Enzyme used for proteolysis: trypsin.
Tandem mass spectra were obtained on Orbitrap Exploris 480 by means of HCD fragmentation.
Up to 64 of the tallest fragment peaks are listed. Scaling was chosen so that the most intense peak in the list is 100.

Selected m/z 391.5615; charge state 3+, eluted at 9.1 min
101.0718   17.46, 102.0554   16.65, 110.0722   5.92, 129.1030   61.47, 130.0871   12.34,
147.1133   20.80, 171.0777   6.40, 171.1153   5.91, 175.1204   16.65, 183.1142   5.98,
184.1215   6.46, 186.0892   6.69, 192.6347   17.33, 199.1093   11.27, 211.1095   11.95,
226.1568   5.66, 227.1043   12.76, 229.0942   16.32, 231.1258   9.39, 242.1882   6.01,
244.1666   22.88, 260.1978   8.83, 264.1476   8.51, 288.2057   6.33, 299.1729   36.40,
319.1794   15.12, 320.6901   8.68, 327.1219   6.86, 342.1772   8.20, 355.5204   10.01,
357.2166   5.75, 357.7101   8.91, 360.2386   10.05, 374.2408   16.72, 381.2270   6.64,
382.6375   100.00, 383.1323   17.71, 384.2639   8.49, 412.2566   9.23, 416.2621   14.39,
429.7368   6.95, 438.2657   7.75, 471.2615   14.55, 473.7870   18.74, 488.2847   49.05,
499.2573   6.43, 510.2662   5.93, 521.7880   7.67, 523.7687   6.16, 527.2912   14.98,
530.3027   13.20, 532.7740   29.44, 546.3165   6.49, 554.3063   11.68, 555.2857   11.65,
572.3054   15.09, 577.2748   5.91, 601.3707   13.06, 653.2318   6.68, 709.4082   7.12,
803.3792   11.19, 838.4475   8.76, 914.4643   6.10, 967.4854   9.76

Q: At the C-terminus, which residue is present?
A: That is lysine (K).

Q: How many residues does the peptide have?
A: Its length is 10 residues.

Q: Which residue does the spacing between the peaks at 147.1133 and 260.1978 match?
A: The difference is 113.0845, which corresponds to leucine or isoleucine (L/I), residue mass 113.0841.

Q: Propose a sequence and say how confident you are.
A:
- LKESNLNNIK	0.99

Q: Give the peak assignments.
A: y1-H2O 129.1030; y4 488.2847; y1 147.1133; y3 374.2408; E immonium 102.0554; b5 572.3054; y4-NH3 471.2615; y5 601.3707; y1-NH3 130.0871; y2 260.1978; int(NLN) 342.1772; y8-NH3 914.4643; b2 242.1882; y3-NH3 357.2166
Apparently also in the isolation window: LGQISPEEAEKHPK, 4+, precursor 391.46. Ions: b2 171.1153; y2 244.1666; b3 299.1729; y3 381.2270; b4 412.2566; y7 838.4475; y8 967.4854